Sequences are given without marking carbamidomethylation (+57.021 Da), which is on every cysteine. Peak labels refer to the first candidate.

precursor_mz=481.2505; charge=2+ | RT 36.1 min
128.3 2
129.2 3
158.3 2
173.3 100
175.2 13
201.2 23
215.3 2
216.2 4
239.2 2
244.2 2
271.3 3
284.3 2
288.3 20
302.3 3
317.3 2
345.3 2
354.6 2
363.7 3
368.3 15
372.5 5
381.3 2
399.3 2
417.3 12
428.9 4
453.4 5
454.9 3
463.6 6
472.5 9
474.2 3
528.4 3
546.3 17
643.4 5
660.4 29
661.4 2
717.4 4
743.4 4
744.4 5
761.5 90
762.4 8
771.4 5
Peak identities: 173.3 [a2]; 175.2 [y1]; 201.2 [b2]; 271.3 [y2-17]; 284.3 [b3-18]; 288.3 [y2]; 302.3 [b3]; 417.3 [y3]; 472.5 [precursor-18^2+]; 546.3 [y4]; 643.4 [y5-17]; 660.4 [y5]; 661.4 [y5 isotope]; 743.4 [y6-18]; 744.4 [y6-17]; 761.5 [y6]; 762.4 [y6 isotope]
Best match: SLTNEEIR 99%
Modified residues: none | Error: -1.2 ppm | Matched intensity: 81% | Bonds covered: 6 of 7 | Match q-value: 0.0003 | Protein match: DUF4376 domain-containing protein (SPN3US_0161, G5DEQ4) | Protein positions: 7-14 | Taxon: Salmonella phage | Precursor neutral mass: 960.486 Da

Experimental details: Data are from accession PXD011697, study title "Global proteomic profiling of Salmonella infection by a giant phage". The biological material was derived from Salmonella phage SPN3US. Sample conditions: material: cells; medium: M9CA medium with glucose. Protease: trypsin. The mass spectrometer used for acquisition was Orbitrap Fusion Lumos. Fragment m/z values are accurate only to about 0.5.